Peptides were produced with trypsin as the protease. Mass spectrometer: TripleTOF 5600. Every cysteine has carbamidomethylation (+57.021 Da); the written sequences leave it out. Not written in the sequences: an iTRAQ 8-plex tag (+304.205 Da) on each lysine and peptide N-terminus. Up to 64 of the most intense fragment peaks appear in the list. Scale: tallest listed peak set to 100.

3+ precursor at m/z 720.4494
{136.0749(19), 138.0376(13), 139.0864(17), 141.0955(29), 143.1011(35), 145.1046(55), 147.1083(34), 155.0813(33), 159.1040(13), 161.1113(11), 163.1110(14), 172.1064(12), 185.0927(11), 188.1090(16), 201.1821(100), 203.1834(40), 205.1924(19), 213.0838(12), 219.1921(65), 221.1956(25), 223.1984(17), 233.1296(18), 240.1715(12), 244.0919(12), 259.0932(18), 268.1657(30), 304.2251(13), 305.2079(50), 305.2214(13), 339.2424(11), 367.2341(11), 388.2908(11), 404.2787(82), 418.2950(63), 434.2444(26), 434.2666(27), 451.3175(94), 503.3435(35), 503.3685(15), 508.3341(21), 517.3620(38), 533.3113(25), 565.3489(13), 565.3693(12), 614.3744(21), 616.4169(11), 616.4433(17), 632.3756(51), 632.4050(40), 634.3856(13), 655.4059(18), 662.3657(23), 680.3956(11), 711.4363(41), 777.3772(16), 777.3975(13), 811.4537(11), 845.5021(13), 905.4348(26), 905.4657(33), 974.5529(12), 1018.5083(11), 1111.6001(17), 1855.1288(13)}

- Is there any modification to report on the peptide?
  No reportable modification.

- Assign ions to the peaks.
  451.3175 is y1 | 508.3341 is y2 | 655.4059 is y3 | 1111.6001 is y7 | 418.2950 is b1 | 517.3620 is b2

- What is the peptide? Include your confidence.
  LVVKPDMLFGK (0.99)

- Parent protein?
  ATP citrate synthase (Ahy_A05g025243, A0A445D8E6), residues 64 to 74 (other genes whose proteins hold it: 4).